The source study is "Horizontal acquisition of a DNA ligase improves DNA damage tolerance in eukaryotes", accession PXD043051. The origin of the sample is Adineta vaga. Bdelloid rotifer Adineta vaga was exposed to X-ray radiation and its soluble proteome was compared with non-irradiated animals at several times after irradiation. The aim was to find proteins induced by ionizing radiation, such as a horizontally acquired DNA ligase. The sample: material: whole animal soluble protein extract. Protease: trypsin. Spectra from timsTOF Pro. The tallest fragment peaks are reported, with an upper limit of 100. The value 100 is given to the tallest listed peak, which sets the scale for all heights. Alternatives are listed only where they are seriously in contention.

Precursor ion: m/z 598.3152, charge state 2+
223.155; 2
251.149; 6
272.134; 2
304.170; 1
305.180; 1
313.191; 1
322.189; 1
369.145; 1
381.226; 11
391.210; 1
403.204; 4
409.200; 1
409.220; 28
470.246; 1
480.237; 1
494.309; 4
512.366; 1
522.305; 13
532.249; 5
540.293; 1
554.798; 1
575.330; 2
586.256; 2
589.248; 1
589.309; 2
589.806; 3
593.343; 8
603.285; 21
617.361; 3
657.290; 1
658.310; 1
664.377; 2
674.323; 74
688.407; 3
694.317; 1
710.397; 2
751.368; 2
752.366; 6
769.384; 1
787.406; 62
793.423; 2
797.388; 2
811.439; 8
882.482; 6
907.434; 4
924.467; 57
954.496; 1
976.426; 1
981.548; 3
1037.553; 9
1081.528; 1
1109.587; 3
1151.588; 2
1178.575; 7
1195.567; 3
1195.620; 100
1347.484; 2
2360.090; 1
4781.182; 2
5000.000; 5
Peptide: SALHIAAENNR
Confidence: 99%
Runners-up: n/a
Mods: none
Elemental formula: C49H82N18O17
Monoisotopic mass: 1194.6105 Da
Mass error: +4.4 ppm
Neutral mass: 1194.616 Da
Matched peaks: 403.204 [y3]; 532.249 [y4]; 603.285 [y5]; 674.323 [y6]; 787.406 [y7]; 924.467 [y8]; 1037.553 [y9]; 554.798 [y10 2+]; 409.220 [b4]; 522.305 [b5]; 593.343 [b6]; 664.377 [b7]; 793.423 [b8]; 272.134 [y2-NH3]; 586.256 [y5-NH3]; 657.290 [y6-NH3]; 907.434 [y8-NH3]; 391.210 [b4-H2O]; 575.330 [b6-H2O]; 381.226 [a4]; 494.309 [a5]; 589.309 [prec-H2O 2+]; 589.806 [prec-NH3 2+]; 1195.620 [prec]; 223.155 [LH-CO internal]; 251.149 [LH internal]; 322.189 [ALH internal]